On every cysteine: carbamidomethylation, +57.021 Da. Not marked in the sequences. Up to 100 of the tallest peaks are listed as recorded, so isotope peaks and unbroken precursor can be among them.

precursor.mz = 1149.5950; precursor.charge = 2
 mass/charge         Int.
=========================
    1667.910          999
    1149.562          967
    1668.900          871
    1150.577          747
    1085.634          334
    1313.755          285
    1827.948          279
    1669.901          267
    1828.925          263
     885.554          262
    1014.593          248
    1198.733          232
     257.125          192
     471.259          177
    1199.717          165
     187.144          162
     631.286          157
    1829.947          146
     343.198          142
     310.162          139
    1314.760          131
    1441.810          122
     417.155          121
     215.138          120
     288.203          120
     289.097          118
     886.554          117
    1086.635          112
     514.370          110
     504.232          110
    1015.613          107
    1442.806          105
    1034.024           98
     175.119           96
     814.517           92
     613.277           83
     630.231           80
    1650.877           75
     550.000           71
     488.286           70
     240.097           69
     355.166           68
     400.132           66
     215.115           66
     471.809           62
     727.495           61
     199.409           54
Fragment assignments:
175.119: y1
288.203: y2
514.370: y4
727.495: y6
814.517: y7
885.554: y8
1014.593: y9
1085.634: y10
1198.733: y11
1313.755: y12
1441.810: y13
1667.910: y15
1827.948: y16
215.138: b2
343.198: b3
471.259: b4
631.286: b5
1650.877: y15-NH3
1034.024: y18-NH3^2
613.277: b5-H2O
187.144: a2
257.125: QQ internal
289.097: QC internal
417.155: QQC internal
886.554: y8 isotope
1086.635: y10 isotope
1314.760: y12 isotope
1442.806: y13 isotope
1668.900: y15 isotope
1669.901: y15 2nd isotope
Ranking:
1. TLQQCPEQDLAEASNVLLLR (99%)
Elemental formula: C97H164N28O34S
Monoisotopic mass: 2297.1685 Da
Precursor mass error: +3.0 ppm
Explained intensity: 66%
Bonds covered: 15 of 19
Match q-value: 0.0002
Measured neutral mass: 2297.175 Da
Order not shown by the fragments: T1-L2, P6-E7, N15-V16

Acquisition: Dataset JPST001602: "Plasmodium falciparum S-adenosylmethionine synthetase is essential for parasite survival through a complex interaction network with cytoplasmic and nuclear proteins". Conditions of this sample: organism: Plasmodium falciparum; strain: NF54; extract: streptavidin pull-down of biotinylated proteins; method: nanoLC-MS/MS Orbitrap Exploris 480 DDA positive mode. Digest: trypsin. Fragmentation was done with HCD.